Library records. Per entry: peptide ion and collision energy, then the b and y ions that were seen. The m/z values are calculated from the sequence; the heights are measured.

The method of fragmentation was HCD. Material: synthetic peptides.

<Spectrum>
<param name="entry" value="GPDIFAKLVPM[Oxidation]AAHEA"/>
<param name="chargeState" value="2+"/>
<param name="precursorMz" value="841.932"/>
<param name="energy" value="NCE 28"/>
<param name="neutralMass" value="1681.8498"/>
<masses>155.081 270.108 356.156 383.193 427.194 498.231 530.261 601.298 650.840 664.358 707.382 729.393 732.887 742.319 797.408 813.421 941.545 954.471 1082.566 1153.603 1300.672 1327.708</masses>
<heights>4 36 50 18 7 11 14 21 11 7 21 25 43 100 61 79 93 36 25 29 14 21</heights>
<annotation>"b2" "b3" "y3" "b4" "y4" "y5" "b5" "b6" "y12++" "b13++" "y13++" "b7" "b14++" "y7" "b15++" "y15++" "b9" "y9" "y10" "y11" "y12" "b13"</annotation>
</Spectrum>

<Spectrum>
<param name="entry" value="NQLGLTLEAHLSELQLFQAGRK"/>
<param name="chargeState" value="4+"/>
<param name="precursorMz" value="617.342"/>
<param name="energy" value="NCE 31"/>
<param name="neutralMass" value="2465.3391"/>
<masses>147.113 216.140 243.109 353.703 356.193 360.235 410.245 431.272 533.298 559.331 576.313 614.007 638.854 639.346 647.690 685.385 695.396 704.392 706.399 742.086 763.926 799.444 819.484 824.439 863.965 920.507 971.031 1056.084 1277.685</masses>
<heights>34 6 100 12 20 9 14 23 7 37 11 21 19 17 62 33 22 96 61 37 26 45 29 9 54 36 33 8 8</heights>
<annotation>"y1" "y4++" "b2" "y6++" "b3" "y3" "y7++" "y4" "y14+++" "y5" "y15+++" "y16+++" "y11++" "b12++" "y17+++" "y18+++" "y12++" "y19+++" "y6" "y20+++" "y13++" "y14++" "y7" "b15++" "y15++" "y16++" "y17++" "y19++" "b12"</annotation>
</Spectrum>

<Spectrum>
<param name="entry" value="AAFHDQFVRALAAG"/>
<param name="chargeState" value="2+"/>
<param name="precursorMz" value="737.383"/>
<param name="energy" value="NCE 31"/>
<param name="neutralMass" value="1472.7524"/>
<masses>143.081 147.076 218.114 290.150 402.235 427.209 536.770 542.236 558.336 592.812 628.830 657.404 664.349 666.346 701.865 804.473 817.363 916.431 932.531 1047.558 1072.532 1184.617 1256.653 1331.686</masses>
<heights>5 5 7 2 2 20 24 21 23 100 64 16 49 32 17 22 8 7 35 69 3 22 3 3</heights>
<annotation>"b2" "y2" "y3" "b3" "y5" "b4" "b9++" "b5" "y6" "y11++" "b11++" "y7" "b12++" "y12++" "y13++" "y8" "b7" "b8" "y9" "y10" "b9" "y11" "b11" "y12"</annotation>
</Spectrum>

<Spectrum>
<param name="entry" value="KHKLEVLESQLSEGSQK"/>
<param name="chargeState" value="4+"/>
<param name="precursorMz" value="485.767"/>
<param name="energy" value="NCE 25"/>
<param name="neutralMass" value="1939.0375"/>
<masses>147.113 266.161 275.171 318.153 355.541 362.203 368.229 374.695 398.228 419.225 424.771 464.933 482.241 489.293 532.809 548.267 555.965 596.838 598.651 635.299 653.380 696.896 735.451 748.384 848.535 977.578 1064.610</masses>
<heights>4 2 2 10 1 3 2 4 2 31 6 5 5 22 26 36 2 100 2 85 24 3 2 19 2 2 1</heights>
<annotation>"y1" "b2" "y2" "y6++" "b9+++" "y3" "b6++" "y7++" "b10+++" "y4" "b7++" "b12+++" "y9++" "b8++" "b9++" "y5" "b15+++" "b10++" "b16+++" "y6" "b11++" "b12++" "b6" "y7" "b7" "b8" "b9"</annotation>
</Spectrum>

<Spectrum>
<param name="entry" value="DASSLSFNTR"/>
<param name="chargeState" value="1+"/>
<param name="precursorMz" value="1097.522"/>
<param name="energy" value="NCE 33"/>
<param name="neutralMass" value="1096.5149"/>
<masses>175.119 274.103 276.167 390.210 537.278 561.251 737.394 824.426 982.495</masses>
<heights>20 3 6 4 5 4 4 3 100</heights>
<annotation>"y1" "b3" "y2" "y3" "y4" "b6" "y6" "y7" "y9"</annotation>
</Spectrum>

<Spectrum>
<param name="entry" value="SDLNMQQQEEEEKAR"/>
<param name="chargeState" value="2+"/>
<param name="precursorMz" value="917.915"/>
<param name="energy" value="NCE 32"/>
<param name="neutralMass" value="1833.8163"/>
<masses>175.119 203.066 246.156 316.150 374.251 430.193 503.294 561.234 632.336 689.292 703.322 760.344 761.379 816.886 874.399 890.421 1018.480 1146.539 1274.597 1405.638 1519.681</masses>
<heights>34 32 37 38 35 52 27 43 34 11 19 12 55 13 5 65 80 100 70 33 6</heights>
<annotation>"y1" "b2" "y2" "b3" "y3" "b4" "y4" "b5" "y5" "b6" "y11++" "y12++" "y6" "y13++" "y14++" "y7" "y8" "y9" "y10" "y11" "y12"</annotation>
</Spectrum>

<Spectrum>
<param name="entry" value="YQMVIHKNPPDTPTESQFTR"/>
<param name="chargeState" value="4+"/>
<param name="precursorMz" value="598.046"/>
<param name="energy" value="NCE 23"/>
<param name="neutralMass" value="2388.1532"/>
<masses>175.119 276.167 292.129 319.666 423.170 423.235 475.571 483.238 507.763 507.922 522.238 533.762 541.605 551.294 584.619 585.620 613.630 638.326 656.316 662.329 688.328 700.018 705.339 712.853 767.368 772.381 811.903 868.416 876.425 919.941 965.469 983.970</masses>
<heights>6 19 53 22 6 75 12 75 6 22 9 6 31 41 31 6 19 100 3 19 16 22 6 75 53 6 34 28 38 9 9 9</heights>
<annotation>"y1" "y2" "b2" "y5++" "b3" "y3" "b12+++" "y8++" "b8++" "b13+++" "b4" "y9++" "b14+++" "y4" "b15+++" "y15+++" "b16+++" "y5" "b17+++" "b11++" "y12++" "y18+++" "b18+++" "b12++" "y6" "b6" "b14++" "y7" "b15++" "b16++" "y8" "b17++"</annotation>
</Spectrum>

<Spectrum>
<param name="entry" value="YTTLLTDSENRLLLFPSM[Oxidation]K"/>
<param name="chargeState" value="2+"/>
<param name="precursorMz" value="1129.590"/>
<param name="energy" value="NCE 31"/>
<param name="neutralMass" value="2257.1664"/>
<masses>147.113 265.118 294.148 366.166 381.180 478.233 592.334 625.301 725.890 738.385 808.409 1294.627 1450.772 1520.796 1633.880 1666.847 1780.948</masses>
<heights>7 7 16 11 9 100 4 27 4 9 4 4 4 11 16 4 29</heights>
<annotation>"y1" "b2" "y2" "b3" "y3" "y4" "b5" "y5" "y12++" "y6" "b7" "b11" "y12" "b13" "b14" "y14" "b15"</annotation>
</Spectrum>

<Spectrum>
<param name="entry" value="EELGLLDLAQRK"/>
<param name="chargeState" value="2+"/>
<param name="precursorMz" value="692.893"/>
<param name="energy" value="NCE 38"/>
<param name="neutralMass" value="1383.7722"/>
<masses>147.113 259.092 303.214 365.714 372.177 422.256 429.198 431.272 478.798 502.310 507.309 542.282 563.851 615.394 628.372 730.421 843.505 956.589 1013.610 1126.694 1255.737</masses>
<heights>3 94 11 5 9 13 17 16 6 41 13 5 11 100 2 94 93 21 72 23 1</heights>
<annotation>"y1" "b2" "y2" "y6++" "b3" "y7++" "b4" "y3" "y8++" "y4" "y9++" "b5" "y10++" "y5" "y11++" "y6" "y7" "y8" "y9" "y10" "y11"</annotation>
</Spectrum>

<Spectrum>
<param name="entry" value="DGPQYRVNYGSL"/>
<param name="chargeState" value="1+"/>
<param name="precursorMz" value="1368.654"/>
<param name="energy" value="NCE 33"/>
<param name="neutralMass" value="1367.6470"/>
<masses>398.167 561.230 717.331 808.431 816.400 930.443 971.495 1196.606 1237.560 1253.627</masses>
<heights>4 3 6 1 1 2 2 2 1 100</heights>
<annotation>"b4" "b5" "b6" "y7" "b7" "b8" "y8" "y10" "b11" "y11"</annotation>
</Spectrum>

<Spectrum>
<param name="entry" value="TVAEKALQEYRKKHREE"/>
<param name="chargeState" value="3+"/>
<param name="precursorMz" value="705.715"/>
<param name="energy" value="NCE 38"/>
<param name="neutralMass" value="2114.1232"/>
<masses>148.060 201.123 272.160 570.263 573.312 637.834 698.358 701.863 758.405 793.924 826.453 857.971 922.492 958.011 1007.545</masses>
<heights>28 81 12 5 18 4 5 13 22 72 5 45 27 100 4</heights>
<annotation>"y1" "b2" "b3" "y4" "y8++" "y9++" "y5" "y10++" "y11++" "y12++" "y6" "y13++" "y14++" "y15++" "y16++"</annotation>
</Spectrum>

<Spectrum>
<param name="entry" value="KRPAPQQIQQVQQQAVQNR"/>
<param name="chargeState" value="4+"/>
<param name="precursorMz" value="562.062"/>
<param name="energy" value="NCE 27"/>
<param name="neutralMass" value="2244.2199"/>
<masses>175.119 258.648 285.203 289.162 294.167 339.706 349.873 358.196 392.560 403.735 417.220 422.225 425.582 453.293 460.277 468.269 486.254 510.955 516.289 524.307 553.641 577.320 587.326 588.336 637.870 678.405 701.899 715.385 765.929 806.463 829.958 843.443 848.448 865.476 919.547 971.502 1047.606</masses>
<heights>2 4 2 6 2 3 5 2 12 6 30 4 8 2 10 7 2 13 46 26 10 9 66 100 76 1 51 33 20 1 9 26 2 7 2 7 1</heights>
<annotation>"y1" "y4++" "b2" "y2" "y5++" "b6++" "b9+++" "y6++" "b10+++" "b7++" "y3" "y7++" "b11+++" "b4" "b8++" "b12+++" "y8++" "b13+++" "y4" "b9++" "b14+++" "b15+++" "y5" "b10++" "b11++" "b6" "b12++" "y6" "b13++" "b7" "b14++" "y7" "y14++" "b15++" "b8" "y8" "b9"</annotation>
</Spectrum>